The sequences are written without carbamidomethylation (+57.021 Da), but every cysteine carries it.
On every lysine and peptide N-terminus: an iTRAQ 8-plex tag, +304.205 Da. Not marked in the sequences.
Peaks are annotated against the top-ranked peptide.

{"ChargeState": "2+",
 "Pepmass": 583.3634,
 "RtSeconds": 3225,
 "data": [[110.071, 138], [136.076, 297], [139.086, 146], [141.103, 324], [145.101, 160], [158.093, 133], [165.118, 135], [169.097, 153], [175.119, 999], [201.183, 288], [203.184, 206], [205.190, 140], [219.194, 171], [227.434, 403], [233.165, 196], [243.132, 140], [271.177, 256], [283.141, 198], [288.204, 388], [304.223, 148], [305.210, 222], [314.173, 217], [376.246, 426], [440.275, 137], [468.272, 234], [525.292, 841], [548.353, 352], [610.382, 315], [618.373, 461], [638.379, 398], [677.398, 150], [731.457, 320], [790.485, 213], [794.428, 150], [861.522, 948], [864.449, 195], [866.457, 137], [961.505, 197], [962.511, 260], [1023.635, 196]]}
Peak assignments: y1 175.119; y2 288.204; y4 548.353; y5 677.398; y6 790.485; b1 376.246; b3 618.373; b4 731.457; y1-NH3 158.093; y2-NH3 271.177; intact tag 305.210
Best hit: AIELFIR
Confidence: near certain
Modified residues: only the fixed ones; Calculated mass: 1164.7173 Da; Cleavages seen: 6 of 6; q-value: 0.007; Protein's organism: Capra hircus; Measured neutral mass: 1164.712 Da

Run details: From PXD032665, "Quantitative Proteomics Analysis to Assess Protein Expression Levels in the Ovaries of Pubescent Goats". Organism of origin: Capra hircus. Experimental condition: strain: Anhui white goat; material: ovary; itraq mix: prepubertal and pubertal ovaries. The digest was prepared with trypsin. Data were collected on Q Exactive HF.